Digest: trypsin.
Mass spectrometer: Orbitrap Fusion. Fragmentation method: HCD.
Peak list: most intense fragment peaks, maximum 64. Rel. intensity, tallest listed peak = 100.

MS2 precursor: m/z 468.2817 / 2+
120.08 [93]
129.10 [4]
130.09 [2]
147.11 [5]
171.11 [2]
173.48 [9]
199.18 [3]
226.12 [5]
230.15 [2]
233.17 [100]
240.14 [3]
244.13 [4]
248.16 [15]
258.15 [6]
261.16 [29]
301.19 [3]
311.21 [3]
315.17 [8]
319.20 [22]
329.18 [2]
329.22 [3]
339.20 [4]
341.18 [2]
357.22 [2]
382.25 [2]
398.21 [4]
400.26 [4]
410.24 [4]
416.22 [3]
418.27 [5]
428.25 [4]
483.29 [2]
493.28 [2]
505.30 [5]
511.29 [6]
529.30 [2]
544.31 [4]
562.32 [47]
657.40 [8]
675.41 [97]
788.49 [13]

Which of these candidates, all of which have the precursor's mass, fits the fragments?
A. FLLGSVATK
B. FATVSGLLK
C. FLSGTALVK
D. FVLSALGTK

Select A (FLLGSVATK). A count of matched b and y ions gives 9 for A, 2 for B, 4 for C and 4 for D.

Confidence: secure
Ions assigned:
* 147.11 = y1
* 248.16 = y2
* 319.20 = y3
* 418.27 = y4
* 505.30 = y5
* 562.32 = y6
* 675.41 = y7
* 788.49 = y8
* 261.16 = b2
* 129.10 = y1-18
* 130.09 = y1-17
* 230.15 = y2-18
* 301.19 = y3-18
* 400.26 = y4-18
* 544.31 = y6-18
* 657.40 = y7-18
* 233.17 = a2
* 171.11 = int LG
* 226.12 = int GSV-18
* 240.14 = int LGS-18
* 244.13 = int GSV
* 258.15 = int LGS
* 315.17 = int GSVA
* 357.22 = int LGSV
* 120.08 = imm(F)